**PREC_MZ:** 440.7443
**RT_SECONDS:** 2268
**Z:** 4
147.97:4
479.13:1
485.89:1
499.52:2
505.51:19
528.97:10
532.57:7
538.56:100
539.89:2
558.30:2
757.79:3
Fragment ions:
y1+ +E: 147.97
b6+: 558.30
b16++: 757.79
b16+++: 505.51
b17+++ +V: 538.56
Best candidate: GSAKVDGKKVKADASAVE
Posterior probability: 0.60
Neutral mass: 1758.948 Da

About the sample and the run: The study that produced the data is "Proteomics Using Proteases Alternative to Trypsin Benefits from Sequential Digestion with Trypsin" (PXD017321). Derived from Schizosaccharomyces pombe OY26. Experimental condition: strain: oy26; material: whole cell lysate; extract: in-gel digest with GluC. The sample was digested using Glu-C. Instrument: LTQ Orbitrap Elite; fragmentation: CID. Expect fragment mass errors of up to 0.5 m/z.